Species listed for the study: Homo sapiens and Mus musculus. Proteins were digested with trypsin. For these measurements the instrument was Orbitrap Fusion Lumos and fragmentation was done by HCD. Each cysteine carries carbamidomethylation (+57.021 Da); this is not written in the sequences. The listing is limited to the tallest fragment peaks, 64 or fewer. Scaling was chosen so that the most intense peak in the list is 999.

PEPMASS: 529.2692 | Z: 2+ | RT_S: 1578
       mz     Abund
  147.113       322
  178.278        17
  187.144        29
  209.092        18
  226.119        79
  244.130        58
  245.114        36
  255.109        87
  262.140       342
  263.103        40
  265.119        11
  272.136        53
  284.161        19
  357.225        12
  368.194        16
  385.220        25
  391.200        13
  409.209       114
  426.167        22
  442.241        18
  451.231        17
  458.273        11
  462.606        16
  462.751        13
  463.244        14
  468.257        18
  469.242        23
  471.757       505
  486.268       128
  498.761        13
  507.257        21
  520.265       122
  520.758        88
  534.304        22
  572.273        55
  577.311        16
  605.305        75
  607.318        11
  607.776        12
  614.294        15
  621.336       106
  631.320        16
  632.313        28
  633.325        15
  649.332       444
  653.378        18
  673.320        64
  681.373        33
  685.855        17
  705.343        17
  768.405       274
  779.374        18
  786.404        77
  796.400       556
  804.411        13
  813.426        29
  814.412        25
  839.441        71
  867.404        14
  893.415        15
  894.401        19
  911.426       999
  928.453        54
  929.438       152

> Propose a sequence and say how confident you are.
DRITYFDK
Posterior probability: 99%

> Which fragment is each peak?
mz,ion
147.11,y1
244.13,y2-H2O
245.11,y2-NH3
255.11,b2-NH3
262.14,y2
263.10,int(FD)
265.12,int(TY)
272.14,b2
357.23,a3
368.19,b3-NH3
385.22,b3
391.20,y3-H2O
409.21,y3
426.17,int(YFD)
458.27,a4
462.75,y7-H2O^2+
463.24,y7-NH3^2+
468.26,b4-H2O
469.24,b4-NH3
471.76,y7^2+
486.27,b4
520.27,precursor-H2O^2+
520.76,precursor-NH3^2+
534.30,int(RITY)
572.27,y4
621.34,a5
631.32,b5-H2O
649.33,b5
673.32,y5
768.41,a6
779.37,b6-NH3
786.40,y6
796.40,b6
893.42,b7-H2O
894.40,b7-NH3
911.43,b7

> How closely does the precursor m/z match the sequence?
Against the calculated m/z of 529.2693, the error is -0.2 ppm.

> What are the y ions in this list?
y1, y2, y3, y4, y5, y6 and y7.